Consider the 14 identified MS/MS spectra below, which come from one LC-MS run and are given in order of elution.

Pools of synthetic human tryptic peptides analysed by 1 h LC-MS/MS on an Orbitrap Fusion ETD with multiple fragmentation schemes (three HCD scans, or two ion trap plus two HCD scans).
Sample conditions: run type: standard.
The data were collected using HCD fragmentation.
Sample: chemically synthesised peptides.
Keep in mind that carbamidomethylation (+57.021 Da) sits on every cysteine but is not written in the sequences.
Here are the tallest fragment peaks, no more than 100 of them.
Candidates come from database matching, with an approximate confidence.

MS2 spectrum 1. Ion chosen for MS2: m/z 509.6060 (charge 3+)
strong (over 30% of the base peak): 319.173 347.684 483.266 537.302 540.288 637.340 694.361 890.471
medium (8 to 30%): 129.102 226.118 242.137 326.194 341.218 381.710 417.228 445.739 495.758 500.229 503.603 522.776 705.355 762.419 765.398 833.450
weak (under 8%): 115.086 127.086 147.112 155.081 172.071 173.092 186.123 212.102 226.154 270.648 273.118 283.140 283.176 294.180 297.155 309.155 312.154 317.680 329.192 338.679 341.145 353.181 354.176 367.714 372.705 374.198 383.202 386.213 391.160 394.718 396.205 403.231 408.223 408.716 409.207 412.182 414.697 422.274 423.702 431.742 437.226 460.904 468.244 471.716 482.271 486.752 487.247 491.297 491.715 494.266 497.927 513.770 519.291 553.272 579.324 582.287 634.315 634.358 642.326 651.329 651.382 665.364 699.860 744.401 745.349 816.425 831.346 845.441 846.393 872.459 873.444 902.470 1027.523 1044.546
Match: KPPVDPQAGPGPGPGR
Confidence: 99%
Alternative assignments: none close
Modifications: none
Formula: C67H107N21O20
Monoisotopic mass: 1525.8001 Da
Mass error: -2.6 ppm
Stretches of unproven order: P3-V4, P14-R16
Annotation:
- y3, 329.192
- y4, 386.213
- y5, 483.266
- y5++, 242.137
- y6, 540.288
- y6++, 270.648
- y7, 637.340
- y7++, 319.173
- y8, 694.361
- y8++, 347.684
- y9, 765.398
- y9++, 383.202
- y11++, 495.758
- y12++, 553.272
- y14++, 651.329
- y15++, 699.860
- b2, 226.154
- b4, 422.274
- b5, 537.302
- b6, 634.358
- b6++, 317.680
- b7, 762.419
- b7++, 381.710
- b8, 833.450
- b8++, 417.228
- b9, 890.471
- b9++, 445.739
- b10++, 494.266
- b11, 1044.546
- b11++, 522.776
- y11-NH3++, 487.247
- y14-H2O++, 642.326
- b5-H2O, 519.291
- b7-H2O, 744.401
- b7-H2O++, 372.705
- b8-NH3, 816.425
- b8-H2O++, 408.223
- b8-NH3++, 408.716
- b9-H2O, 872.459
- b9-NH3, 873.444
- b9-NH3++, 437.226
- b11-NH3, 1027.523
- b11-H2O++, 513.770
- precursor-H2O+++, 503.603
- int GP-CO, 127.086
- int GP, 155.081
- int GPG, 212.102
- int PQ, 226.118
- int AGPG, 283.140
- int PPV, 294.180
- int PQA, 297.155
- int GPGP, 309.155
- int PVD, 312.154
- int DPQ, 341.145
- int PQAG, 354.176
- int PPVD, 409.207
- int DPQA, 412.182
- int PPVDPQ, 634.315

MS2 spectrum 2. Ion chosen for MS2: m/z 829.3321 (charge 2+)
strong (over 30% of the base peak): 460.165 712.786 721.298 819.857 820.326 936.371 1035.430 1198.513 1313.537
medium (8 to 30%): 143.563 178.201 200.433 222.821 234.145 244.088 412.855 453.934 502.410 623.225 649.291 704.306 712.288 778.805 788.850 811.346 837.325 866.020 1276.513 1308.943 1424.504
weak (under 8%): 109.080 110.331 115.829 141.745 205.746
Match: TDQDYVDGDHDYSK
Confidence: 99%
Alternative assignments: none close
Modifications: none
Formula: C69H96N18O30
Monoisotopic mass: 1656.6540 Da
Mass error: -2.6 ppm
Stretches of unproven order: G8-D9, H10-Y12, S13-K14
Annotation:
- y2, 234.145
- y5, 649.291
- y8, 936.371
- y9, 1035.430
- y10, 1198.513
- y11, 1313.537
- y12++, 721.298
- y13++, 778.805
- b4, 460.165
- b5, 623.225
- b7, 837.325
- b12, 1424.504
- y12-H2O++, 712.288
- y12-NH3++, 712.786
- precursor-H2O++, 820.326

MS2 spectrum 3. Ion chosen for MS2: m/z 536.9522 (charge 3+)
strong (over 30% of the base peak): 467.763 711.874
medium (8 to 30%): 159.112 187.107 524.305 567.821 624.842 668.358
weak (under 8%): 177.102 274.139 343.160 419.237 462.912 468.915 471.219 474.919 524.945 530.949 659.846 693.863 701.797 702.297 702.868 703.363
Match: SVSSNSLPPARPSGPR
Confidence: 90%
Alternative assignments: none close
Modifications: none
Formula: C67H113N23O23
Monoisotopic mass: 1607.8380 Da
Mass error: -2.0 ppm
Stretches of unproven order: S1-V2, P9-R16
Annotation:
- y8++, 419.237
- y9++, 467.763
- y10++, 524.305
- y11++, 567.821
- y12++, 624.842
- y13++, 668.358
- y14++, 711.874
- y14+++, 474.919
- b2, 187.107
- b3, 274.139
- y13-NH3++, 659.846
- y14-H2O++, 702.868
- y14-NH3++, 703.363
- b4-H2O, 343.160
- a2, 159.112
- precursor-H2O+++, 530.949

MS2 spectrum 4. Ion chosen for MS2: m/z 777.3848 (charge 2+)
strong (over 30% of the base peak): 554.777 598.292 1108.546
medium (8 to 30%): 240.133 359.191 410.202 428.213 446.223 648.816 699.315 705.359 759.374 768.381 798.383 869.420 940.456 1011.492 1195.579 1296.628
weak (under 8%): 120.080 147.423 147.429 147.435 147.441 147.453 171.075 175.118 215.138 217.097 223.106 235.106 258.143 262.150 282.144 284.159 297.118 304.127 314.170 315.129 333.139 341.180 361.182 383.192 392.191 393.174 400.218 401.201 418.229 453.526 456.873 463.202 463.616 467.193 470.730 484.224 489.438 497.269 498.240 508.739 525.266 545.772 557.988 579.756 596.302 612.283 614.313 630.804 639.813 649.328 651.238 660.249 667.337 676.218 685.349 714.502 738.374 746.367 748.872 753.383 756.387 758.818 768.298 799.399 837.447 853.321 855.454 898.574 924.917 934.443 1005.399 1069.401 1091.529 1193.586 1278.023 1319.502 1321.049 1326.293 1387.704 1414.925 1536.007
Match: GSLTSPAAAVSNHGER
Confidence: 99%
Alternative assignments: none close
Modifications: none
Formula: C63H104N22O24
Monoisotopic mass: 1552.7594 Da
Mass error: -2.8 ppm
Stretches of unproven order: G14-E15
Annotation:
- y1, 175.118
- y3, 361.182
- y4, 498.240
- y5, 612.283
- y6, 699.315
- y7, 798.383
- y8, 869.420
- y9, 940.456
- y9++, 470.730
- y10, 1011.492
- y11, 1108.546
- y11++, 554.777
- y12, 1195.579
- y12++, 598.292
- y13, 1296.628
- y13++, 648.816
- y14++, 705.359
- y15++, 748.872
- b3, 258.143
- b4, 359.191
- b5, 446.223
- b7, 614.313
- b8, 685.349
- b9, 756.387
- b10, 855.454
- b13, 1193.586
- y11-NH3, 1091.529
- y11-H2O++, 545.772
- y13-H2O++, 639.813
- b3-H2O, 240.133
- b4-H2O, 341.180
- b5-H2O, 428.213
- b6-H2O, 525.266
- b7-H2O, 596.302
- b8-H2O, 667.337
- b9-H2O, 738.374
- b10-H2O, 837.447
- a5, 418.229
- precursor-H2O++, 768.381
- int LT, 215.138
- int PAAAVS, 497.269

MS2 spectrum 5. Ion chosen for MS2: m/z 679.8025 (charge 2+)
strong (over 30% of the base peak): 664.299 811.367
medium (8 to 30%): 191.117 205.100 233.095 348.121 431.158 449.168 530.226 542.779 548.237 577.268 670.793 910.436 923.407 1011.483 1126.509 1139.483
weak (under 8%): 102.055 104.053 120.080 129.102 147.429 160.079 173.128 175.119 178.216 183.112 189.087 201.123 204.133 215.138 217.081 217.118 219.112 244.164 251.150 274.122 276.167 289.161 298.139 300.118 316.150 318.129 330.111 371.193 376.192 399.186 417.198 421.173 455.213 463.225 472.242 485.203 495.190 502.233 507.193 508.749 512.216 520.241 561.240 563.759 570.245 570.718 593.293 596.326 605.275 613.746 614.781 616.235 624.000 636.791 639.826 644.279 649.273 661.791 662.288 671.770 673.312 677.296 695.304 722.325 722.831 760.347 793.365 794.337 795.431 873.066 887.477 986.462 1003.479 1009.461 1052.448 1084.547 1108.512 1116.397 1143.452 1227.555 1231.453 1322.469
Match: MTDTVFSNSSNR
Confidence: 99%
Alternative assignments: none close
Modifications: none
Formula: C54H87N17O22S
Monoisotopic mass: 1357.5932 Da
Mass error: -2.0 ppm
Stretches of unproven order: none
Annotation:
- y1, 175.119
- y2, 289.161
- y3, 376.192
- y4, 463.225
- y5, 577.268
- y6, 664.299
- y7, 811.367
- y8, 910.436
- y9, 1011.483
- y10, 1126.509
- y10++, 563.759
- y11, 1227.555
- b2, 233.095
- b3, 348.121
- b4, 449.168
- b5, 548.237
- b6, 695.304
- y7-H2O, 793.365
- y7-NH3, 794.337
- y11-H2O++, 605.275
- b3-H2O, 330.111
- b4-H2O, 431.158
- b5-H2O, 530.226
- b6-H2O, 677.296
- a2, 205.100
- a4, 421.173
- a5, 520.241
- precursor-H2O++, 670.793
- int TV-CO, 173.128
- int TV-H2O, 183.112
- int TD-CO, 189.087
- int TV, 201.123
- int TD, 217.081
- int DTV-H2O, 298.139
- int TDT-H2O, 300.118
- int DTV, 316.150
- int TDT, 318.129
- int TDTV, 417.198
- imm. M, 104.053
- imm. F, 120.080

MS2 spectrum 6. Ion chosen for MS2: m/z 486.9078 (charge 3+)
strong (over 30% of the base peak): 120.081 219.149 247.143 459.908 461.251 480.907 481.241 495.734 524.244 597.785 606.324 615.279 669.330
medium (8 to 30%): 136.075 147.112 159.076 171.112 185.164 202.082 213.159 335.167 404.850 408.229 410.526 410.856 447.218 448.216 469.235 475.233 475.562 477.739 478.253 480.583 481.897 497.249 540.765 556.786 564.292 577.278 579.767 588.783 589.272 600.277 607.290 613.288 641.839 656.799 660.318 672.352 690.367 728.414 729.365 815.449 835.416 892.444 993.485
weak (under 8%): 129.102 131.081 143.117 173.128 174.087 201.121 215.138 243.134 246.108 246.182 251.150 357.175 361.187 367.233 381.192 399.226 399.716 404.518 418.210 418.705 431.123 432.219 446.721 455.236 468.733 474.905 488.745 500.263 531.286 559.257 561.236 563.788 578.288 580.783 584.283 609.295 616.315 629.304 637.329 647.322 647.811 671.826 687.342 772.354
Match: FVNSTGYLTEAEK
Confidence: 98%
Alternative assignments: none close
Modifications: none
Formula: C65H99N15O23
Monoisotopic mass: 1457.7038 Da
Mass error: -1.5 ppm
Stretches of unproven order: F1-V2, T5-Y7, T9-E12
Annotation:
- y1, 147.112
- y5, 577.278
- y6, 690.367
- b2, 247.143
- b3, 361.187
- b4, 448.216
- y1-H2O, 129.102
- y6-H2O, 672.352
- y7-H2O, 835.416
- y7-H2O++, 418.210
- y7-NH3++, 418.705
- y8-H2O, 892.444
- y8-H2O++, 446.721
- y8-NH3++, 447.218
- y9-H2O, 993.485
- y9-H2O++, 497.249
- y10-H2O++, 540.765
- y11-H2O++, 597.785
- y12-H2O++, 647.322
- y12-NH3++, 647.811
- a2, 219.149
- precursor-H2O+++, 480.907
- precursor-NH3+++, 481.241
- int STG, 246.108
- imm. F, 120.081
- imm. Y, 136.075

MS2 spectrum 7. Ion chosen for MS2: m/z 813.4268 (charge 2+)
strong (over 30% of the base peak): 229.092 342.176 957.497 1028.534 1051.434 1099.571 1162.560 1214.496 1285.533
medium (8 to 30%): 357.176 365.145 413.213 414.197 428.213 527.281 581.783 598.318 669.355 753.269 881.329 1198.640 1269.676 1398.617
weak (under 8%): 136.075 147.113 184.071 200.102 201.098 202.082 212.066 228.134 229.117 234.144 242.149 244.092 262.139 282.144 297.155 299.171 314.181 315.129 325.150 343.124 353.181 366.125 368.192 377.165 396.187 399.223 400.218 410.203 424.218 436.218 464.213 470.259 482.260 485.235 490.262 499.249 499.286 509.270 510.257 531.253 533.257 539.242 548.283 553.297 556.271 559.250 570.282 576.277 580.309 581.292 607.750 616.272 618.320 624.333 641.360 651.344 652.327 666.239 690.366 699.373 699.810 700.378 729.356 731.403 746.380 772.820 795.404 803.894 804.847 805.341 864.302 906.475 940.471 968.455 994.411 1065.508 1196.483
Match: LDQAVAAPELQQQSK
Confidence: 99%
Alternative assignments: none close
Modifications: none
Formula: C69H116N20O25
Monoisotopic mass: 1624.8420 Da
Mass error: -1.8 ppm
Stretches of unproven order: L1-D2, P8-E9
Annotation:
- y1, 147.113
- y2, 234.144
- y4, 490.262
- y5, 618.320
- y6, 731.403
- y8, 957.497
- y9, 1028.534
- y10, 1099.571
- y11, 1198.640
- y12, 1269.676
- y13++, 699.373
- b2, 229.117
- b3, 357.176
- b4, 428.213
- b5, 527.281
- b6, 598.318
- b7, 669.355
- y8-NH3, 940.471
- y13-H2O++, 690.366
- b4-H2O, 410.203
- b5-H2O, 509.270
- b5-NH3, 510.257
- b6-H2O, 580.309
- b6-NH3, 581.292
- b7-H2O, 651.344
- b7-NH3, 652.327
- a4, 400.218
- a5, 499.286
- a7, 641.360
- int AVA, 242.149
- int QAV, 299.171
- int DQA, 315.129
- int DQAV, 414.197
- int ELQQ, 499.249
Likely also present: NNIAYGLQSCEDDK (2+, m/z 813.86): b2 229.092, y2 262.139, b3 342.176, y3 377.165, b4 413.213, b5 576.277, y5 666.239, b7 746.380, y6 753.269, y7 881.329, y8 994.411, y9 1051.434, y10 1214.496, y11 1285.533, y12 1398.617

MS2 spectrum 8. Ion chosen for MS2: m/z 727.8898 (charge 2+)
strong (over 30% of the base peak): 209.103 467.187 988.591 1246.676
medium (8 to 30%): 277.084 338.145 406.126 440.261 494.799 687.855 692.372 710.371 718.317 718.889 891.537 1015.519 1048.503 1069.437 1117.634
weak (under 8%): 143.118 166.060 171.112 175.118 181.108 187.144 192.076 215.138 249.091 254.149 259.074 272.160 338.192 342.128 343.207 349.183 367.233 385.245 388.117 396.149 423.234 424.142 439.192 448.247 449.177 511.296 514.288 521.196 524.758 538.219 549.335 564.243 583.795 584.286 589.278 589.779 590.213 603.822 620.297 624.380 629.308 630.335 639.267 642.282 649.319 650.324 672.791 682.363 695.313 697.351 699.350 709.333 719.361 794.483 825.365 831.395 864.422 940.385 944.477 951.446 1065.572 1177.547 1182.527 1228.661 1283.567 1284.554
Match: AHEEPPGLLAPPAR
Confidence: 99%
Alternative assignments: none close
Modifications: none
Formula: C65H103N19O19
Monoisotopic mass: 1453.7678 Da
Mass error: -1.9 ppm
Stretches of unproven order: P12-A13
Annotation:
- y1, 175.118
- y3, 343.207
- y4, 440.261
- y5, 511.296
- y6, 624.380
- y8, 794.483
- y9, 891.537
- y10, 988.591
- y10++, 494.799
- y11, 1117.634
- y12, 1246.676
- y13++, 692.372
- b2, 209.103
- b3, 338.145
- b4, 467.187
- b5, 564.243
- b7, 718.317
- b8, 831.395
- b9, 944.477
- b10, 1015.519
- y4-NH3, 423.234
- y12-H2O, 1228.661
- b4-H2O, 449.177
- a2, 181.108
- a4, 439.192
- precursor-H2O++, 718.889
- int GL-CO, 143.118
- int GL, 171.112
- int HEE, 396.149
- int PPGLLA, 549.335

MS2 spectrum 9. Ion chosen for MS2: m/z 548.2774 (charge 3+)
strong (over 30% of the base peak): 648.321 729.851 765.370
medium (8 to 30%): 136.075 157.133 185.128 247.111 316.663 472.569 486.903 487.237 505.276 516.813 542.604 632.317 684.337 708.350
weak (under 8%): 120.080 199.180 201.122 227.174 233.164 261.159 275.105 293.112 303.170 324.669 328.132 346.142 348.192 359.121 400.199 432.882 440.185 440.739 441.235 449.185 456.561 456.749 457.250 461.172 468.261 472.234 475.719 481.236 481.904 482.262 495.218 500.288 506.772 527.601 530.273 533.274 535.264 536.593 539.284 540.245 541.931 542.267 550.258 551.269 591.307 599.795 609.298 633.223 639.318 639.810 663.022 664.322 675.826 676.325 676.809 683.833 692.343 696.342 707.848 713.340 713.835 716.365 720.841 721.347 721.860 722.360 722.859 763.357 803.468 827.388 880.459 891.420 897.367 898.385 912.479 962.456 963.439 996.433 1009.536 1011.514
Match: LAYPVHAQMPSLCR
Confidence: 99%
Alternative assignments: none close
Modifications: only the fixed ones
Formula: C72H115N21O19S2
Monoisotopic mass: 1641.8120 Da
Mass error: -1.0 ppm
Stretches of unproven order: S11-R14
Annotation:
- y4, 535.264
- y5, 632.317
- y5++, 316.663
- y6, 763.357
- y7, 891.420
- y8, 962.456
- y9++, 550.258
- y10++, 599.795
- y11++, 648.321
- y12++, 729.851
- y12+++, 486.903
- y13++, 765.370
- b2, 185.128
- b3, 348.192
- b8, 880.459
- b8++, 440.739
- b9, 1011.514
- y11-H2O++, 639.318
- y11-NH3++, 639.810
- y12-H2O++, 720.841
- a2, 157.133
- precursor-H2O+++, 542.267
- precursor-NH3+++, 542.604
- int SL, 201.122
- int PVHAQM, 664.322
- imm. Y, 136.075
- y12+++ 13C, 487.237

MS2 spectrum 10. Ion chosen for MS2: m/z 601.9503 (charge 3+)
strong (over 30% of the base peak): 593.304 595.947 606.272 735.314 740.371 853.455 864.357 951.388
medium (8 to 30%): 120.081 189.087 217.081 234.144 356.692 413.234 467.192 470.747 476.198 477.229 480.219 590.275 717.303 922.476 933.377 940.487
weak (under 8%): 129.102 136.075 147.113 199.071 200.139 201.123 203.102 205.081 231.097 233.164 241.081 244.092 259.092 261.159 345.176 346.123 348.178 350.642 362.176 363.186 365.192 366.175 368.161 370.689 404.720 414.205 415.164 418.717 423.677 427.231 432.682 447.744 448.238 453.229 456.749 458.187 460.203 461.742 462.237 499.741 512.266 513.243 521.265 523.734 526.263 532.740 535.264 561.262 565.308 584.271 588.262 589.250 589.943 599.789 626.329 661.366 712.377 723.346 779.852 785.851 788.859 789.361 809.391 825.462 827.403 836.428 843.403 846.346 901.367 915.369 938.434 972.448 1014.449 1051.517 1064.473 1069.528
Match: NLHDIFLSEEENESK
Confidence: 99%
Alternative assignments: none close
Modifications: none
Formula: C77H118N20O30
Monoisotopic mass: 1802.8323 Da
Mass error: -1.8 ppm
Stretches of unproven order: N1-L2
Annotation:
- y1, 147.113
- y2, 234.144
- y3, 363.186
- y4, 477.229
- y5, 606.272
- y6, 735.314
- y6++, 368.161
- y7, 864.357
- y7++, 432.682
- y8, 951.388
- y8++, 476.198
- y9, 1064.473
- y9++, 532.740
- y13++, 788.859
- b3, 365.192
- b4, 480.219
- b5, 593.304
- b6, 740.371
- b6++, 370.689
- b7, 853.455
- b7++, 427.231
- b8, 940.487
- b8++, 470.747
- b9, 1069.528
- b9++, 535.264
- b10++, 599.789
- b13++, 785.851
- y1-H2O, 129.102
- y3-H2O, 345.176
- y4-NH3, 460.203
- y5-H2O, 588.262
- y5-NH3, 589.250
- y6-H2O, 717.303
- y7-H2O, 846.346
- y7-H2O++, 423.677
- y8-H2O, 933.377
- y8-H2O++, 467.192
- y9-H2O++, 523.734
- y13-H2O++, 779.852
- b6-NH3, 723.346
- b6-NH3++, 362.176
- b7-NH3, 836.428
- b7-NH3++, 418.717
- b8-H2O, 922.476
- b8-H2O++, 461.742
- b8-NH3++, 462.237
- b9-H2O, 1051.517
- b9-H2O++, 526.263
- a2, 200.139
- a5, 565.308
- a6, 712.377
- a7, 825.462
- precursor-H2O+++, 595.947
- int SE-CO, 189.087
- int SE-H2O, 199.071
- int LS, 201.123
- int SE, 217.081
- int EE-CO, 231.097
- int IF-CO, 233.164
- int EE-H2O, 241.081
- int EN, 244.092
- int EE, 259.092
- int IF, 261.159
- int SEE, 346.123
- int LHD, 366.175
- int HDIF, 513.243
- imm. F, 120.081
- y13++ 13C, 789.361

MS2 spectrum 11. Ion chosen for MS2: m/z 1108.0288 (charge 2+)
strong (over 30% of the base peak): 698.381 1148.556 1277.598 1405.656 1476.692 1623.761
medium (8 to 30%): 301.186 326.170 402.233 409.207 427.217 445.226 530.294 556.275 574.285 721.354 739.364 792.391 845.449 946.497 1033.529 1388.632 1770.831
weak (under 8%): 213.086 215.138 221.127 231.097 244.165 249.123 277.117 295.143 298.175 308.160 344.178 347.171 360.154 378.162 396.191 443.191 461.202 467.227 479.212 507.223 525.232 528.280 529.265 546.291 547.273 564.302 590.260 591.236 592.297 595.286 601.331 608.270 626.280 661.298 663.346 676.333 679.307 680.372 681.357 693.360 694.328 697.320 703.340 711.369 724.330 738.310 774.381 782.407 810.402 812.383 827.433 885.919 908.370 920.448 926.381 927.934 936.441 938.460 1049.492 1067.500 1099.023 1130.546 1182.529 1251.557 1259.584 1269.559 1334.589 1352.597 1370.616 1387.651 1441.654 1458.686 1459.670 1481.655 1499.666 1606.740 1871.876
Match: ETITFFAQEDSTFPAQTGPK
Confidence: 99%
Alternative assignments: none close
Modifications: none
Formula: C100H147N23O34
Monoisotopic mass: 2214.0481 Da
Mass error: -2.3 ppm
Stretches of unproven order: E1-T2, P19-K20
Annotation:
- y2, 244.165
- y3, 301.186
- y4, 402.233
- y5, 530.294
- y6, 601.331
- y7, 698.381
- y8, 845.449
- y9, 946.497
- y10, 1033.529
- y11, 1148.556
- y12, 1277.598
- y13, 1405.656
- y14, 1476.692
- y15, 1623.761
- y15++, 812.383
- y16, 1770.831
- y16++, 885.919
- y17, 1871.876
- y17++, 936.441
- b2, 231.097
- b3, 344.178
- b4, 445.226
- b5, 592.297
- b6, 739.364
- b7, 810.402
- b8, 938.460
- b9, 1067.500
- b10, 1182.529
- b11, 1269.559
- b12, 1370.616
- y7-H2O, 680.372
- y7-NH3, 681.357
- y8-H2O, 827.433
- y11-H2O, 1130.546
- y12-H2O, 1259.584
- y13-H2O, 1387.651
- y13-NH3, 1388.632
- y13-H2O++, 694.328
- y14-H2O, 1458.686
- y14-NH3, 1459.670
- y15-NH3, 1606.740
- y17-NH3++, 927.934
- b2-H2O, 213.086
- b3-H2O, 326.170
- b4-H2O, 427.217
- b5-H2O, 574.285
- b6-H2O, 721.354
- b7-H2O, 792.391
- b8-H2O, 920.448
- b9-H2O, 1049.492
- b11-H2O, 1251.557
- b12-H2O, 1352.597
- b13-H2O, 1499.666
- a5, 564.302
- a6, 711.369
- a7, 782.407
- precursor-H2O++, 1099.023
- int TI, 215.138
- int TF-CO, 221.127
- int TF, 249.123
- int FF, 295.143
- int FAQ, 347.171
- int TFF, 396.191
- int TFFA, 467.227

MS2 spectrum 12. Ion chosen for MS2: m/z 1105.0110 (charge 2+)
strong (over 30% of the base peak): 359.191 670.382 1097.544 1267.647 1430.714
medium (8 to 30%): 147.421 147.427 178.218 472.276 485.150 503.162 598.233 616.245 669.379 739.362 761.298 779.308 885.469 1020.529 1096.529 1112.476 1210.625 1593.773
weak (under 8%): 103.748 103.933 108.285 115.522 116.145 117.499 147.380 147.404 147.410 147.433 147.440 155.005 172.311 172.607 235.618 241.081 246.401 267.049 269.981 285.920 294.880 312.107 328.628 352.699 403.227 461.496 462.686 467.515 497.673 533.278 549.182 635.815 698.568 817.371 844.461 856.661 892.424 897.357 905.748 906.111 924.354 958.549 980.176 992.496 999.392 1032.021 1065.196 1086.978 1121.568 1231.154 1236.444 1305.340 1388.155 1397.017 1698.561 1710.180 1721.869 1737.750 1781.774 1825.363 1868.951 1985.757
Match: EEEDLYYGLPDGAGDLLPDK
Confidence: 90%
Alternative assignments: none close
Modifications: none
Formula: C98H145N21O37
Monoisotopic mass: 2208.0110 Da
Mass error: -1.6 ppm
Stretches of unproven order: E1-D4, P10-D11, G12-L16, P18-K20
Annotation:
- y3, 359.191
- y4, 472.276
- y9, 885.469
- y11, 1097.544
- y12, 1210.625
- y13, 1267.647
- y14, 1430.714
- y15, 1593.773
- b4, 503.162
- b5, 616.245
- b6, 779.308
- b8, 999.392
- b9, 1112.476
- b16, 1737.750
- b2-H2O, 241.081
- b4-H2O, 485.150
- b5-H2O, 598.233
- b6-H2O, 761.298
- b7-H2O, 924.354

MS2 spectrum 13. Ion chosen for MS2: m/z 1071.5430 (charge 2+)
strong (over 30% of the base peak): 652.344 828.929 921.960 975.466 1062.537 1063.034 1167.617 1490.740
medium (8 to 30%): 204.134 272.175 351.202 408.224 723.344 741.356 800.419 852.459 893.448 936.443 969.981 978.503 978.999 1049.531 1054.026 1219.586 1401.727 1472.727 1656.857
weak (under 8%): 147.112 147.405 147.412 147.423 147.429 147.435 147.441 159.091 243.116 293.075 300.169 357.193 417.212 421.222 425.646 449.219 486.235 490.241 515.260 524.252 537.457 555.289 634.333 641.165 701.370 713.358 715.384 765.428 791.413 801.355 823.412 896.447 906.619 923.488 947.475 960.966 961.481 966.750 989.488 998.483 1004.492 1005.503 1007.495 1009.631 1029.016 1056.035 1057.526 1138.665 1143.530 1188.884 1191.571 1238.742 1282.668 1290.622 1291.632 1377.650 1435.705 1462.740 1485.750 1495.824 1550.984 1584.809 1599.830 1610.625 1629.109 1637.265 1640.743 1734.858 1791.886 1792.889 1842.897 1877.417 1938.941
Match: WLGEGPTPHPFASLPFGFGK
Confidence: 99%
Alternative assignments: none close
Modifications: none
Formula: C105H144N24O25
Monoisotopic mass: 2141.0734 Da
Mass error: -0.9 ppm
Stretches of unproven order: P6-T7, P8-H9, P10-F11
Annotation:
- y1, 147.112
- y2, 204.134
- y3, 351.202
- y4, 408.224
- y5, 555.289
- y6, 652.344
- y7, 765.428
- y8, 852.459
- y9, 923.488
- y11, 1167.617
- y13, 1401.727
- y13++, 701.370
- y15, 1599.830
- y15++, 800.419
- y16, 1656.857
- y16++, 828.929
- y17++, 893.448
- y18, 1842.897
- y18++, 921.960
- y19++, 978.503
- b2, 300.169
- b3, 357.193
- b4, 486.235
- b7, 741.356
- b9, 975.466
- b11, 1219.586
- b12, 1290.622
- b13, 1377.650
- b14, 1490.740
- b16, 1734.858
- b17, 1791.886
- b17++, 896.447
- b18, 1938.941
- b18++, 969.981
- b19++, 998.483
- y14-NH3, 1485.750
- y15-H2O++, 791.413
- b7-H2O, 723.344
- b14-H2O, 1472.727
- b18-H2O++, 960.966
- b19-H2O++, 989.488
- a2, 272.175
- a7, 713.358
- a9, 947.475
- a14, 1462.740
- precursor-H2O++, 1062.537
- precursor-NH3++, 1063.034
- int PFGF, 449.219
- imm. W, 159.091
- y19++ 13C, 978.999
- b12 13C, 1291.632
- b17 13C, 1792.889

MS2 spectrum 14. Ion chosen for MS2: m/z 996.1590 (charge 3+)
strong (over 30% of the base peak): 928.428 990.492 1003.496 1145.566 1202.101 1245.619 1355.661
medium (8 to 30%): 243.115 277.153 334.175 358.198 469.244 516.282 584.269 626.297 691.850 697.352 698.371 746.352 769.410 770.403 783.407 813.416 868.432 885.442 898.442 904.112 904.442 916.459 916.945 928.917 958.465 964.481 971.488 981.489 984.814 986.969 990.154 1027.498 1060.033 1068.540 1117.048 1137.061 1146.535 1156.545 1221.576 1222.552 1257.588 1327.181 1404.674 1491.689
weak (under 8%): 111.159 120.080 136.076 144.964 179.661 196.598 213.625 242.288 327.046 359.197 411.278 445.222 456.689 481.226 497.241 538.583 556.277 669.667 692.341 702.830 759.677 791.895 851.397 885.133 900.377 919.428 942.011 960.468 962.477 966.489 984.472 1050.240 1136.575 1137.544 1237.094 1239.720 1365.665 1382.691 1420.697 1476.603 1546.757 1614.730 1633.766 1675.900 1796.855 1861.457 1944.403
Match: LYGYSLGNISSNLISFTEVDDAETLHK
Confidence: 99%
Alternative assignments: none close
Modifications: none
Formula: C133H204N32O46
Monoisotopic mass: 2985.4607 Da
Mass error: -1.9 ppm
Stretches of unproven order: N12-L13, A22-H26
Annotation:
- y6, 698.371
- y7, 813.416
- y8, 928.428
- y9, 1027.498
- y10, 1156.545
- y11, 1257.588
- y12, 1404.674
- y12++, 702.830
- y13, 1491.689
- y13++, 746.352
- y16++, 916.459
- y18++, 1003.496
- y19++, 1060.033
- y20++, 1117.048
- y21++, 1145.566
- y22++, 1202.101
- y23++, 1245.619
- y25++, 1355.661
- y25+++, 904.112
- y26+++, 958.465
- b2, 277.153
- b3, 334.175
- b4, 497.241
- b5, 584.269
- b6, 697.352
- b8, 868.432
- b9, 981.489
- b10, 1068.540
- b13, 1382.691
- b26++, 1420.697
- y21-H2O++, 1136.575
- y21-NH3++, 1137.061
- y23-NH3++, 1237.094
- b8-NH3, 851.397
- b9-NH3, 964.481
- b11-H2O, 1137.544
- b13-NH3, 1365.665
- a4, 469.244
- a5, 556.277
- precursor-H2O+++, 990.154
- precursor-NH3+++, 990.492
- imm. F, 120.080
- imm. Y, 136.076
- y25+++ 13C, 904.442